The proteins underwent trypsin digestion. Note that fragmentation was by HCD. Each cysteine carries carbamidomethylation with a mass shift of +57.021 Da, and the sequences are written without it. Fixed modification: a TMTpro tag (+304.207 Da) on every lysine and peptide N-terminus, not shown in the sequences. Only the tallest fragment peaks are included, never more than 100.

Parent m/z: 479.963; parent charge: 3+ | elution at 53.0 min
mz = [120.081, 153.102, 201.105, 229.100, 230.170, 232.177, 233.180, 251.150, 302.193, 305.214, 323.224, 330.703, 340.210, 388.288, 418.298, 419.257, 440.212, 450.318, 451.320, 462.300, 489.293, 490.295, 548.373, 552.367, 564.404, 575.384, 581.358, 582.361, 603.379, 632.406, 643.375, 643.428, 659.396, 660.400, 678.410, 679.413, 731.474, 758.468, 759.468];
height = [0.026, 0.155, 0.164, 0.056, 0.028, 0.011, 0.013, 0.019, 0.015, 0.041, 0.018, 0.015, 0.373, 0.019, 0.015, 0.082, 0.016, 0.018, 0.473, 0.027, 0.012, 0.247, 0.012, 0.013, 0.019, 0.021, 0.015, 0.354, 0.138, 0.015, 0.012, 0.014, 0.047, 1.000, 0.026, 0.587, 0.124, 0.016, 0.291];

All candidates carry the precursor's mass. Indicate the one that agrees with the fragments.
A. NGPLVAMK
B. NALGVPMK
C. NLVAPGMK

B - NALGVPMK.

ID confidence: 99%
Assigned peaks: 451.320 y1; 582.361 y2; 679.413 y3; 340.210 y3++; 419.257 b1; 490.295 b2; 603.379 b3; 660.400 b4; 759.468 b5; 643.375 b4-NH3; 462.300 a2; 575.384 a3; 632.406 a4; 731.474 a5; 201.105 internal-PM-CO; 229.100 internal-PM; 305.214 intact tag